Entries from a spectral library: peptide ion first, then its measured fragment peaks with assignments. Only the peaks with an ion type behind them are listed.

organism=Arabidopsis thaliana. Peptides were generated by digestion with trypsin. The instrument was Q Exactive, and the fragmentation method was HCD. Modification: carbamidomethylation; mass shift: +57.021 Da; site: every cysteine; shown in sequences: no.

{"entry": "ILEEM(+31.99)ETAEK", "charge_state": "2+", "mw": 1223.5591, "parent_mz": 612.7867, "peaks": {"129.102": [9, "y1-H2O"],"130.085": [5, "y1-NH3"],"147.112": [12, "y1"],"199.180": [88, "a2"],"215.138": [8, "int. LE-CO"],"227.175": [35, "b2"],"243.133": [9, "int. LE"],"258.143": [4, "y2-H2O"],"276.155": [5, "y2"],"293.078": [4, "int. EM(+31.99)"],"347.191": [11, "y3"],"356.216": [3, "b3"],"404.111": [6, "int. EEM(+31.99)-H2O"],"422.120": [3, "int. EEM(+31.99)"],"431.175": [11, "int. ETAE"],"448.240": [11, "y4"],"556.243": [3, "y9^2"],"577.279": [6, "y5"],"740.309": [13, "y6"],"851.347": [6, "y7-H2O"],"869.352": [33, "y7"],"980.381": [16, "y8-H2O"],"998.395": [100, "y8"],"1111.479": [35, "y9"]}}
Confidence in the match: good, 90%

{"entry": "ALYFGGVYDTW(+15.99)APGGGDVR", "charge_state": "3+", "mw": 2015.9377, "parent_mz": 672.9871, "peaks": {"120.081": [16, "imm(F)"],"136.075": [47, "imm(Y)"],"155.081": [4, "int. PG"],"157.133": [23, "a2"],"159.091": [13, "imm(W)"],"175.118": [10, "y1"],"185.128": [16, "b2"],"214.119": [3, "int. GGV"],"217.081": [4, "int. DT"],"230.078": [3, "int. GGD"],"262.118": [4, "int. FGG"],"274.187": [54, "y2"],"279.098": [3, "int. YD"],"283.143": [8, "int. YF-CO"],"304.128": [4, "int. TW(+15.99)"],"311.139": [4, "int. YF"],"329.169": [31, "y7^2"],"348.190": [13, "b3"],"361.187": [4, "int. FGGV"],"380.146": [3, "int. YDT"],"384.150": [13, "int. PGGGD"],"456.722": [5, "y9-H2O^2"],"503.258": [5, "y5"],"560.279": [25, "y6"],"609.308": [3, "b6"],"640.305": [3, "y7-NH3"],"657.330": [100, "y7"],"680.373": [4, "a7"],"708.372": [6, "b7"],"728.365": [18, "y8"],"912.431": [8, "y9-H2O"],"930.445": [5, "y9"],"1031.477": [4, "y10"],"1146.521": [3, "y11"]}}
Confidence in the match: good, 90%

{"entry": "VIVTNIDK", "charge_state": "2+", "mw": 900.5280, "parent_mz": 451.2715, "peaks": {"129.102": [87, "y1-H2O"],"130.086": [42, "y1-NH3"],"147.112": [59, "y1"],"185.164": [100, "a2"],"213.159": [32, "b2"],"262.137": [14, "y2"],"315.165": [12, "int. VTN"],"489.264": [12, "y4"],"590.315": [31, "y5"],"689.382": [98, "y6"],"802.461": [19, "y7"]}}
Confidence in the match: good, 90%
Other contenders: VLAVKEDK (speculative, 5%)

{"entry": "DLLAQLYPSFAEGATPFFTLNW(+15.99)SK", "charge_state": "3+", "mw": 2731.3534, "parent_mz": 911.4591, "peaks": {"120.080": [15, "imm(F)"],"136.075": [5, "imm(Y)"],"185.091": [3, "int. PS"],"200.102": [9, "int. AQ"],"201.123": [20, "a2"],"217.133": [12, "int. PF-CO"],"229.117": [39, "b2"],"234.144": [5, "y2"],"242.148": [4, "int. QL"],"245.128": [12, "int. PF"],"258.107": [4, "int. AEG"],"313.186": [17, "int. LAQ"],"314.149": [6, "int. PSF-H2O"],"332.159": [6, "int. PSF"],"342.201": [37, "b3"],"392.194": [8, "int. PFF"],"403.195": [8, "int. PSFA"],"405.211": [4, "int. QLY"],"413.238": [20, "b4"],"418.207": [100, "y3-H2O"],"426.269": [4, "int. LLAQ"],"436.217": [3, "y3"],"476.249": [5, "int. AQLY"],"493.241": [5, "int. TPFF"],"541.297": [15, "b5"],"550.259": [13, "y4"],"578.293": [12, "y9^2"],"637.354": [4, "b6-NH3"],"654.380": [25, "b6"],"663.342": [7, "y5"],"720.368": [14, "int. PFFTLN"],"764.391": [13, "y6"],"817.441": [17, "b7"],"949.454": [7, "y17-H2O^2"],"1058.525": [7, "y8"],"1155.579": [52, "y9"],"1256.625": [11, "y10"],"1327.662": [4, "y11"],"1367.665": [4, "y12-NH3"],"1384.681": [6, "y12"]}}
Confidence in the match: good, 90%